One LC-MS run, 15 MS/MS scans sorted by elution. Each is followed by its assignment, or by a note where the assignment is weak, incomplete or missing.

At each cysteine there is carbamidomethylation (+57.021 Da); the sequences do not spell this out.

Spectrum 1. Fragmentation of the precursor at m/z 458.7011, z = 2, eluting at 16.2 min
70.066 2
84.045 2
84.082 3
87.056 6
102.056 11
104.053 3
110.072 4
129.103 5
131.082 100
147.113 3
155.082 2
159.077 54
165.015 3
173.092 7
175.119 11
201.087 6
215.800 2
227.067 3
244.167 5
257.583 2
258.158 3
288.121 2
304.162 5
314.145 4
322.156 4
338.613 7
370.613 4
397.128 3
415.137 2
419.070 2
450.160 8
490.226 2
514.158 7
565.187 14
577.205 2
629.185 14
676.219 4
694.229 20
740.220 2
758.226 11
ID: SAMHADER, about even
Fragment ions:
immonium E-H2O: 84.045
immonium E: 102.056
immonium M: 104.053
immonium H: 110.072
a2: 131.082
b2: 159.077
y1: 175.119
y2: 304.162
y5^2: 314.145
y4: 490.226

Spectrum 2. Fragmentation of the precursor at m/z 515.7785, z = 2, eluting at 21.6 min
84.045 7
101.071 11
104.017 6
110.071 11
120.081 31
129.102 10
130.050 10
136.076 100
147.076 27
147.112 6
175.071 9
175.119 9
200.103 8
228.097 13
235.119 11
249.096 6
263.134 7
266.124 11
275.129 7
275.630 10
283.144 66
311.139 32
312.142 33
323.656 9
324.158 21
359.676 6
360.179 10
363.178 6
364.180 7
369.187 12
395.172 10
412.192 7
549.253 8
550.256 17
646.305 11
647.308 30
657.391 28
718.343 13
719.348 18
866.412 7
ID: SSAQPATVAAK, about even
Fragment ions:
immonium Q-NH3: 84.045
immonium Q: 101.071
y1-H2O: 129.102
a2: 147.076
y1: 147.112
b2: 175.071
b3-H2O: 228.097
y7: 657.391

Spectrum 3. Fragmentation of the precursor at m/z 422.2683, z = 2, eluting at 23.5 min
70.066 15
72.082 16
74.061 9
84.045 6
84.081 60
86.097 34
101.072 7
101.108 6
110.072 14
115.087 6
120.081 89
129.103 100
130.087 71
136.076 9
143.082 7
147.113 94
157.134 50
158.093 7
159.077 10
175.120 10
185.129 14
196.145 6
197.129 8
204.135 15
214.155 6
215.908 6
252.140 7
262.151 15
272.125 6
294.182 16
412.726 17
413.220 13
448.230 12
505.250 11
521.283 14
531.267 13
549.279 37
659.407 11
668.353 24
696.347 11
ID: unassigned

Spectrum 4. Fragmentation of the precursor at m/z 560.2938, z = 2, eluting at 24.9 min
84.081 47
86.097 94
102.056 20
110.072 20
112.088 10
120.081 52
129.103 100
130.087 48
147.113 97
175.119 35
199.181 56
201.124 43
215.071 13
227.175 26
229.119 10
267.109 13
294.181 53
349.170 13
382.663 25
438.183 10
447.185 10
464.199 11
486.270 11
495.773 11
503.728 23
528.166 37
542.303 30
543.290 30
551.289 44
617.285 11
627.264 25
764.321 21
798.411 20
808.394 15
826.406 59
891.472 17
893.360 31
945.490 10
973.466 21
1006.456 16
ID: not identified
Some peaks fit a peptide that may have been co-isolated: ILEHYDSDK/2 at m/z 560.27, with y1 147.113, b2 227.175, y3 349.170, y4 464.199, y5 627.264, y6 764.321, y7 893.360

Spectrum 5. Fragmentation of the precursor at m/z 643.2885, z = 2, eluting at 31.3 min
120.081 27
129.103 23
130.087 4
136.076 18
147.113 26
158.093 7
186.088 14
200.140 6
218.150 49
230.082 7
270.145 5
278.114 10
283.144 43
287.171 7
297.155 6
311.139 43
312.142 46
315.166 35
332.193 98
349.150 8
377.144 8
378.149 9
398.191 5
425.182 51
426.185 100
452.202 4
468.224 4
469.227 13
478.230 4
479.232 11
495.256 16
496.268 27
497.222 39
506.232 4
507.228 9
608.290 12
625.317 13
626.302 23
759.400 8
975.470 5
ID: YM(ox)DTPTEASVR, less likely
Fragment ions:
immonium Y: 136.076
y1-NH3: 158.093
y9-H2O^2: 479.232
y7: 759.400
y9: 975.470

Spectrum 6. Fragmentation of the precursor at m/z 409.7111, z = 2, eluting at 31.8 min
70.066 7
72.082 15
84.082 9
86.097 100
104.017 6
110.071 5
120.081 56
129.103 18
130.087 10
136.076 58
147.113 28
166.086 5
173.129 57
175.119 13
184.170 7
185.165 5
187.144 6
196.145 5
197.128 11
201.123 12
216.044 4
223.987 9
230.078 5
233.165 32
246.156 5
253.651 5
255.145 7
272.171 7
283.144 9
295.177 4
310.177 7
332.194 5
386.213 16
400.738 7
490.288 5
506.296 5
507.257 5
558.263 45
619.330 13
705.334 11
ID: LFGDNPR, highly likely
Fragment ions:
immonium P: 70.066
immonium L/I: 86.097
immonium F: 120.081
y1: 175.119
int. DN: 230.078
a2: 233.165
y2-NH3: 255.145
y2: 272.171
y3: 386.213
y5: 558.263
y6: 705.334

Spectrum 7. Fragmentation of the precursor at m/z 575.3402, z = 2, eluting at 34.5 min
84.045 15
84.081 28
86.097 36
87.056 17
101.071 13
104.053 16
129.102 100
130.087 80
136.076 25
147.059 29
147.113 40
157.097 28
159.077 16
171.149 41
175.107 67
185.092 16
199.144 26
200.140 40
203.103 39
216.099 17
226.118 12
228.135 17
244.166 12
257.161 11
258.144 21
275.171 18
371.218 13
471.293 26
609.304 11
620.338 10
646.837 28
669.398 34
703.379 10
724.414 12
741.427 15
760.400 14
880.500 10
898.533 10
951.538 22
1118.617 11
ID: none found

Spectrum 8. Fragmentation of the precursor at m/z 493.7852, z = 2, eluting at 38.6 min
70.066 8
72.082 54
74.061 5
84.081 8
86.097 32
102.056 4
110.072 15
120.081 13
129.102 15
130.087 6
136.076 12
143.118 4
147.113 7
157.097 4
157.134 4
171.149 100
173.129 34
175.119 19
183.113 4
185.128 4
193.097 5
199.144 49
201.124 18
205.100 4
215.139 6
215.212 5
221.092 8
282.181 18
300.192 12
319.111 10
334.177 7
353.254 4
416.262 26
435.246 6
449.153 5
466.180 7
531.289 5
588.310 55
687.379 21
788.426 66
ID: VVTVGDGIAR, almost certain
Fragment ions:
immonium V: 72.082
immonium T: 74.061
immonium L/I: 86.097
int. VG-CO: 129.102
int. VG: 157.097
int. IA-CO: 157.134
a2: 171.149
int. VT-CO: 173.129
y1: 175.119
int. VT-H2O: 183.113
int. IA: 185.128
b2: 199.144
int. VT: 201.124
b3-H2O: 282.181
b3: 300.192
y4: 416.262
y9-H2O^2: 435.246
y5: 531.289
y6: 588.310
y7: 687.379
y8: 788.426

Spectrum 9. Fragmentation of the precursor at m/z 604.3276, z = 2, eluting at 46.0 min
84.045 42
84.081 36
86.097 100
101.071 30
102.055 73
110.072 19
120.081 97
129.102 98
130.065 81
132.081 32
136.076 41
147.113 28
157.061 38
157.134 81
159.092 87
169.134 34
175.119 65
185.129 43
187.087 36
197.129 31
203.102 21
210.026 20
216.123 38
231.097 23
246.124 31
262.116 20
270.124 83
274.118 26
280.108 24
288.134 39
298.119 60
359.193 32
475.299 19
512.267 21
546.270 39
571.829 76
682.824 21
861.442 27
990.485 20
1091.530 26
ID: unassigned

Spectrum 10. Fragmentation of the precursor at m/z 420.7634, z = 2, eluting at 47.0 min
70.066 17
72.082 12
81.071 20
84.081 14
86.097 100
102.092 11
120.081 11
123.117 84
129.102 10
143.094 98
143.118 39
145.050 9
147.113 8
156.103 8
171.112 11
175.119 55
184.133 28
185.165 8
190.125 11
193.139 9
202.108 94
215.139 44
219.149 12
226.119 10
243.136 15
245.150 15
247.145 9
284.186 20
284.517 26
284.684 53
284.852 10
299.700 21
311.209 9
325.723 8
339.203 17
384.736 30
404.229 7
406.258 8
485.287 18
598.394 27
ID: no confident match

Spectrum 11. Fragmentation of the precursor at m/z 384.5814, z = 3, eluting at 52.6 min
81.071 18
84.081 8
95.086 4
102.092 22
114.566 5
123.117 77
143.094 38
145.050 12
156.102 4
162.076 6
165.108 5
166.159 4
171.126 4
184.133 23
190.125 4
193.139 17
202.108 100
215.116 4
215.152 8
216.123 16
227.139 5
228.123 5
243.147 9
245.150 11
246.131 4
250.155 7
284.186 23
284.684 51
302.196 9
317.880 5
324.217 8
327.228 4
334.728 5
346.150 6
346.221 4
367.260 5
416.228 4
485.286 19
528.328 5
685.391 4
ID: unassigned

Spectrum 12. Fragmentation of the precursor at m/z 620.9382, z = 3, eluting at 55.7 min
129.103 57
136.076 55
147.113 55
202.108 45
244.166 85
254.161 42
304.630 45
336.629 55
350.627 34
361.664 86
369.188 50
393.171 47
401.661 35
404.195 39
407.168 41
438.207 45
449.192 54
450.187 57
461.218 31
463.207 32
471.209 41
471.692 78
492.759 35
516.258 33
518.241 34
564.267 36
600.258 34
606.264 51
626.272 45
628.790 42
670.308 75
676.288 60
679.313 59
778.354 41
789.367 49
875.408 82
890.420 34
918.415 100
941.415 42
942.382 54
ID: unknown

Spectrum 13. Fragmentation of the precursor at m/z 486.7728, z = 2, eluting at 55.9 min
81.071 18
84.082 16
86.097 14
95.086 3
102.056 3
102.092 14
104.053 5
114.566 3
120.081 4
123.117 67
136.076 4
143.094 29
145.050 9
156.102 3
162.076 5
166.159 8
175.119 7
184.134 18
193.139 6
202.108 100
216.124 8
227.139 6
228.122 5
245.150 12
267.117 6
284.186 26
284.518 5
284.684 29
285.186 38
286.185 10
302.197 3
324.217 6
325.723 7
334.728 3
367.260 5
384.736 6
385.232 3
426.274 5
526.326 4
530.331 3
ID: EALELLER, less likely
Fragment ions:
immonium L/I: 86.097
a1: 102.056
y1: 175.119
y4: 530.331

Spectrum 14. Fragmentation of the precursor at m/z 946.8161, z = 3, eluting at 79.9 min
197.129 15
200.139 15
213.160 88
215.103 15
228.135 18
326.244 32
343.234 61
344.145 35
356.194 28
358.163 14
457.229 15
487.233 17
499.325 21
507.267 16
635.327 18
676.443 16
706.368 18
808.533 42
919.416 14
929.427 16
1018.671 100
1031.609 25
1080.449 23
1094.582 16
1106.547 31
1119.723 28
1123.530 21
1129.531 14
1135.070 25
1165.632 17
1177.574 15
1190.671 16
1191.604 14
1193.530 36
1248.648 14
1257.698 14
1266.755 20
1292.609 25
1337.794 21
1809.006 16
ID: GLGVSNLFHFFLLQSEGGKRESMER, less likely
Fragment ions:
a3: 200.139
b3: 228.135
b20^2: 1094.582

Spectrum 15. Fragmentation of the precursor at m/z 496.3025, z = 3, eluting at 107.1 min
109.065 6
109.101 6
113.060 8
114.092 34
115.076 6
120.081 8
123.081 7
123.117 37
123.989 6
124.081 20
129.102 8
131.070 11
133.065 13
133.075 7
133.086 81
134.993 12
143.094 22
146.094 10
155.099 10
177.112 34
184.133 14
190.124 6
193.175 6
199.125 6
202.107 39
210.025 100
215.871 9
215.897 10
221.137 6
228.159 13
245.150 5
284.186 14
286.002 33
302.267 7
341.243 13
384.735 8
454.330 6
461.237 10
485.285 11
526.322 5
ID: no confident match

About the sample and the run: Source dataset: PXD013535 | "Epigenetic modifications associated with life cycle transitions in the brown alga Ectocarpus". Sample species: Ectocarpus siliculosus. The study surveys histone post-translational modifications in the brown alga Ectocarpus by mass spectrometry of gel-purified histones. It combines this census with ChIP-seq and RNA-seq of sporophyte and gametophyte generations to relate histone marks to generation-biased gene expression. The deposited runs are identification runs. Sample details: strain: Ec32; material: histones from isolated nuclei; extract: acid-extracted histones, SDS-PAGE gel band, protease digest. The digesting enzyme was trypsin. Mass spectrometer: Q Exactive HF-X. Fragmentation method: HCD.